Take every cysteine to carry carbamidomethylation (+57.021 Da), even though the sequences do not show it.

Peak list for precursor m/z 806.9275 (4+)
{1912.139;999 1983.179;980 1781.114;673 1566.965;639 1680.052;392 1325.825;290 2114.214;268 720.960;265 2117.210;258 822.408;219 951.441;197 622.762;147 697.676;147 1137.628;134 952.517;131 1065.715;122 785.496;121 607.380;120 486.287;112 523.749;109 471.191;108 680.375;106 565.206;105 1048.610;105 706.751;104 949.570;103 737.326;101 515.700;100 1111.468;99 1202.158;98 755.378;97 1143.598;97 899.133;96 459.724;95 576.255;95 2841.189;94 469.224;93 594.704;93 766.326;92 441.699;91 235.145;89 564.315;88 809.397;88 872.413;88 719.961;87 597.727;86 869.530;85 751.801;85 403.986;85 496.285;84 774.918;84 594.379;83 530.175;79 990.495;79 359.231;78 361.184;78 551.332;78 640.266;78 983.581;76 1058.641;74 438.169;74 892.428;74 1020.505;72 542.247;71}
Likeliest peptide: TLHQGDGLECMAMTIQILLKLDRLDLAR (90%)
PTMs: only the fixed ones
Elemental formula: C138H238N40O42S3
Intensity explained: 52%
Protein: Coatomer subunit epsilon (Cope, O89079)
Position in protein: 139-166
Measured neutral mass: 3223.681 Da
Order not shown by the fragments: T1-L8, L18-K20, L21-R28
Peak annotations:
- y8++, 486.287
- y15+++, 594.379
- y12++, 719.961
- b8, 822.408
- b9, 951.441
- y17-NH3++, 983.581
- y18-H2O++, 1048.610
- y19++, 1137.628
- y20++, 1202.158
- y11, 1325.825
- y13, 1566.965
- y14, 1680.052
- y15, 1781.114
- y16, 1912.139
- y17, 1983.179
- y18, 2114.214

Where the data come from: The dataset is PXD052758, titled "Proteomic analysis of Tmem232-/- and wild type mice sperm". The biological material was derived from Mus musculus. Experimental condition: material: sperm from caudal epididymis; time: 8 weeks old; multiplexed genotypes: Tmem232 knockout and wild type. Proteins were subjected to digestion with trypsin. Spectra from timsTOF Pro. Fragment peaks have been charge-reduced to 1+ wherever their charge could be determined.